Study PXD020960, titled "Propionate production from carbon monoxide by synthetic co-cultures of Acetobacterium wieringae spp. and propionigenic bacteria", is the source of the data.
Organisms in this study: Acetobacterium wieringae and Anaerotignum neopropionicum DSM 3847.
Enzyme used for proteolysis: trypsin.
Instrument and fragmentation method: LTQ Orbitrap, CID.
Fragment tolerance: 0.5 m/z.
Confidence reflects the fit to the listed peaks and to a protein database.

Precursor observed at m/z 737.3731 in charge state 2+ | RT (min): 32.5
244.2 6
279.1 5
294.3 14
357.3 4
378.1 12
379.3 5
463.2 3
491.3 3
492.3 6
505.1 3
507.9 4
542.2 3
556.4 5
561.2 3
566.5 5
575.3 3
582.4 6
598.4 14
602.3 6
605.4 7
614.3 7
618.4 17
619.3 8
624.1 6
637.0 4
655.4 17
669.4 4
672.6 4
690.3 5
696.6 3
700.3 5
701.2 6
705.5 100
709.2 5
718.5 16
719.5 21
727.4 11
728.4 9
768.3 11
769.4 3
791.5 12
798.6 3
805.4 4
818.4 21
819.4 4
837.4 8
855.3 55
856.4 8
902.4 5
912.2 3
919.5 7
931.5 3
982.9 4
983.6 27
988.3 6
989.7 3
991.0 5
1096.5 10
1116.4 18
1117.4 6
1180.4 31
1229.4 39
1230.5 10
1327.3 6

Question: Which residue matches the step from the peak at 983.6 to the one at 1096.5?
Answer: gap=112.9; residue=leucine or isoleucine (L/I); residue mass=113.1

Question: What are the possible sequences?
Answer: YDVIKGELM[Oxidation]DFK
Assignment confidence: secure, 99%

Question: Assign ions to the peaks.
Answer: b2 at 279.1; y2 at 294.3; b3 at 378.1; a4 at 463.2; b4 at 491.3; y8++ at 492.3; y4 at 556.4; y10++ at 598.4; b5-NH3 at 602.3; y5 at 669.4; b7 at 805.4; y7-H2O at 837.4; y7 at 855.3; y7 iso1 at 856.4; y8 at 983.6; y9 at 1096.5; b10 at 1180.4

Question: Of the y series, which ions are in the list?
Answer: y2, y4, y5, y7, y8, y9 and y10.